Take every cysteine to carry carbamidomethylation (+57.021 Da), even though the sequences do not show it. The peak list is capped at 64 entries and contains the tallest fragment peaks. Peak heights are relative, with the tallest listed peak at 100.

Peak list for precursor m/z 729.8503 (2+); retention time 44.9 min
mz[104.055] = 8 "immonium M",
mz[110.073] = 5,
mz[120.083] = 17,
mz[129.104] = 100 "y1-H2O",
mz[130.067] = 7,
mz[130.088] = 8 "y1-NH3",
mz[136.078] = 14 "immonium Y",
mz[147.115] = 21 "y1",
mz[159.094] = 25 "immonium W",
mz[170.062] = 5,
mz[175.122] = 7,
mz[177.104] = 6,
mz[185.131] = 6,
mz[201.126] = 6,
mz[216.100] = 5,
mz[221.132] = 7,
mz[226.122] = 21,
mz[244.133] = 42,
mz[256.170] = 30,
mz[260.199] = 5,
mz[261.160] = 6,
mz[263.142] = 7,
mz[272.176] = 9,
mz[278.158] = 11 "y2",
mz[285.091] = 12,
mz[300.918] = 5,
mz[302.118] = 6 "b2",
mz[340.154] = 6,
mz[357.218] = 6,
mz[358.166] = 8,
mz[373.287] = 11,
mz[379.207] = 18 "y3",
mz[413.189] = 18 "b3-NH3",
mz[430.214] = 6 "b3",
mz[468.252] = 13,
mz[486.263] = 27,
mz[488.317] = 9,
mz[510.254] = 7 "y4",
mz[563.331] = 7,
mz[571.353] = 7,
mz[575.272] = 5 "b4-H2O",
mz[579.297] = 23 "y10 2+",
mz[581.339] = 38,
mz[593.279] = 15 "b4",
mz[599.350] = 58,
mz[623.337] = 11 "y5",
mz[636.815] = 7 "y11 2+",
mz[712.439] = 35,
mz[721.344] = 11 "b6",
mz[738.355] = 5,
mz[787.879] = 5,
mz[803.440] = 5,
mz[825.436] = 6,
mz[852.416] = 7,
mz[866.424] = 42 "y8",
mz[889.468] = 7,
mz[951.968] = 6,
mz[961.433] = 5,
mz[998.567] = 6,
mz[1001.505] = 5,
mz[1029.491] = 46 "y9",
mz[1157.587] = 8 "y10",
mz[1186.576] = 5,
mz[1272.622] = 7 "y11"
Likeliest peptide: WDKYGADLMTMK - 99%
Modifications: none
Elemental formula: C65H99N15O19S2
Monoisotopic mass: 1457.6683 Da
Matched intensity: 46%
Bonds covered: 10 of 11
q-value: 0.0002
Protein's organism: Brochothrix thermosphacta

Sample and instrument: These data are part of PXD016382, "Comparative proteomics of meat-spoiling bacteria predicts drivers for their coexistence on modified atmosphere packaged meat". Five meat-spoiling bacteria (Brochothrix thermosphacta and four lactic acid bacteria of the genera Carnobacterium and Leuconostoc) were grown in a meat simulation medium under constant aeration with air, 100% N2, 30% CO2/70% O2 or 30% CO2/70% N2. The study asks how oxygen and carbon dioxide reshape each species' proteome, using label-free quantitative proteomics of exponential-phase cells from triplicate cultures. The protein sample was treated with trypsin for digestion. Acquisition details: instrument Q Exactive HF-X, fragmentation HCD.